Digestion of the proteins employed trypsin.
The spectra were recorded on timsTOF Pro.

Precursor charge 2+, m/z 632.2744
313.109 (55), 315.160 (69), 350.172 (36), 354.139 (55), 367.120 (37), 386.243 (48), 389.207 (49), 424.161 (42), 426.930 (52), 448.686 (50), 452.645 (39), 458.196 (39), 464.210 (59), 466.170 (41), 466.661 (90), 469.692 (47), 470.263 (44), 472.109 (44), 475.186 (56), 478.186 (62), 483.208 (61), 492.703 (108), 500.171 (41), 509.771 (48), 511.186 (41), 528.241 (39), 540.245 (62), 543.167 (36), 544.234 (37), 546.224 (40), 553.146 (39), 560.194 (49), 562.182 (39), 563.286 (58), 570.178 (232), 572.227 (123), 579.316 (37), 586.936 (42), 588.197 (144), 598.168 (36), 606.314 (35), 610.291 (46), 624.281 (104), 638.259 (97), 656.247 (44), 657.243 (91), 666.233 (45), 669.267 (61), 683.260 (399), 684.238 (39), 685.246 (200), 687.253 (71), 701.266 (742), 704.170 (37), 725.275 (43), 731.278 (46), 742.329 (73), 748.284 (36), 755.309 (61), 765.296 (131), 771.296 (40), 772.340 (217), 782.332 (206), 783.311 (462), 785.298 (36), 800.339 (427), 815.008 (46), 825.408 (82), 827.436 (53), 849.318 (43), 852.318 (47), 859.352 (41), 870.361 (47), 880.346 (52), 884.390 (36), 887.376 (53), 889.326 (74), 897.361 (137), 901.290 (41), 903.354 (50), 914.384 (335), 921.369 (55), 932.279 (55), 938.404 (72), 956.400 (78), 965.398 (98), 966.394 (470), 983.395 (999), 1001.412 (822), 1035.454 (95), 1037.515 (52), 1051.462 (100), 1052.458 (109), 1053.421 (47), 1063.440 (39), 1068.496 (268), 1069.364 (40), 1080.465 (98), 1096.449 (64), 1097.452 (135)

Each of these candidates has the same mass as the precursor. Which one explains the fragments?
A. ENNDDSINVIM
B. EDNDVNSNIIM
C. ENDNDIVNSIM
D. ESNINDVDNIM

Choose C, ENDNDIVNSIM.

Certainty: 0.99
Fragment annotation:
ion	m/z
y3	350.17
y4	464.21
y5	563.29
b5	588.20
b6	701.27
b7	800.34
b8	914.38
b9	1001.41
b5-H2O	570.18
b6-H2O	683.26
b6-NH3	684.24
b7-H2O	782.33
b7-NH3	783.31
b8-NH3	897.36
b9-H2O	983.40
a5	560.19
a7	772.34